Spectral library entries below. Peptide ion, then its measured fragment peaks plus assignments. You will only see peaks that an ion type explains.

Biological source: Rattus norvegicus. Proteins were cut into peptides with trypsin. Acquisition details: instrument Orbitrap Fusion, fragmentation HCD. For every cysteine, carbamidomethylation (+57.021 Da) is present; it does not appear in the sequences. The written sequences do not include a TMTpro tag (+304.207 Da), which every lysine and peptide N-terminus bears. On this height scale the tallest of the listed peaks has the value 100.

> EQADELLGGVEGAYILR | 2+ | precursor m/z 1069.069
  {136.076, 19} Imm-Y
  {175.119, 83} y1
  {271.176, 17} y2-NH3
  {305.214, 54} tag ion
  {406.262, 35} a1
  {434.257, 100} b1
  {562.315, 49} b2
  {633.352, 22} b3
  {692.409, 74} y6
  {748.379, 55} b4
  {849.424, 20} a5
  {877.421, 53} b5
  {990.505, 42} b6
  {1034.562, 38} y10
  {1035.565, 48} y10 iso1
  {1103.589, 20} b7
  {1147.645, 26} y11
  {1148.648, 33} y11 iso1
  {1389.772, 32} y13
Estimated confidence: 0.90